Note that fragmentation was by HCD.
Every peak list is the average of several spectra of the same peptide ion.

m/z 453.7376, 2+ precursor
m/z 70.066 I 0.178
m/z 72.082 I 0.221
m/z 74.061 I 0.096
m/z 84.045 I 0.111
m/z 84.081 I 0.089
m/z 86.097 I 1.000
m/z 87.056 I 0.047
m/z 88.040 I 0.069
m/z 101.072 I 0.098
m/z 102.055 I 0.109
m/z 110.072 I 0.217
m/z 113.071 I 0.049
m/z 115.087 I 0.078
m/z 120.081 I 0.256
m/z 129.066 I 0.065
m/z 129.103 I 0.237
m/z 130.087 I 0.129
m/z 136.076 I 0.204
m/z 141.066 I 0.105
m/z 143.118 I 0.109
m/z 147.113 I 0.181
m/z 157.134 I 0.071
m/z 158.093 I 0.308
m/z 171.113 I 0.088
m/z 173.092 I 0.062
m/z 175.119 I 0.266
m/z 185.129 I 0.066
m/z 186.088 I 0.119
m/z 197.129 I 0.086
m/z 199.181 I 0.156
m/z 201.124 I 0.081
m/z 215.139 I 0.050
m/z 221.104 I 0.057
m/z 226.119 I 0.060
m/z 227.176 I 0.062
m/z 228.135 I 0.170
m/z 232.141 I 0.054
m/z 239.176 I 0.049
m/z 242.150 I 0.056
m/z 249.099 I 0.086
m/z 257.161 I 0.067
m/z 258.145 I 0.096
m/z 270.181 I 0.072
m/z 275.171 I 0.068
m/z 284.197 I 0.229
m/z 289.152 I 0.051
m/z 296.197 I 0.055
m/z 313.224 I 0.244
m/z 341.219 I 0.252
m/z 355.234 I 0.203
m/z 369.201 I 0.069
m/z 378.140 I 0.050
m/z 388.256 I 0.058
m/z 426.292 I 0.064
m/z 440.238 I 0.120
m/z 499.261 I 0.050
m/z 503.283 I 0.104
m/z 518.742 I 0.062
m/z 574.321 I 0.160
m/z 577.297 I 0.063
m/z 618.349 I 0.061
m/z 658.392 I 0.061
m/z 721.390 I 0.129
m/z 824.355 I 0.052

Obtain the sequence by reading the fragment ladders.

The precursor sits at m/z 453.7376 with charge 2+, so the neutral mass is 905.461 Da.

y series, read from the C-terminus, beginning at water plus a proton (19.018):
y1 147.113: +128.095 = K
y2 275.171: +128.058 = Q
y3 388.256: +113.085 = L/I
y4 503.283: +115.027 = tentatively D
y5 574.321: +71.038 = A
y6 721.390: +147.069 = F
Interval from the last y ion to the full peptide (MH+): 185.08 = perhaps A + N, or G + Q (order unknown)

Sequence with mass gaps: {185.08}FA{115.027}LQK. L stands for leucine or isoleucine, which have the same mass.

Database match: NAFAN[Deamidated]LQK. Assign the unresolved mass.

Gap 185.08 -> NA (185.080)
Gap 115.027 -> N[Deamidated] (115.027)
Whole peptide: calculated 905.461 Da, measured 905.461.

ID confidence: very strong
Ion assignments:
mz,ion
86.097,immonium L/I
158.093,a(2)
120.081,immonium F
129.103,y(1)-18
147.113,y(1)
574.321,y(5)
721.390,y(6)
130.087,y(1)-17
186.088,b(2)
84.045,immonium Q-17
503.283,y(4)
101.072,immonium Q
258.145,y(2)-17
84.081,immonium K-17
275.171,y(2)
257.161,y(2)-18
388.256,y(3)
87.056,a(1)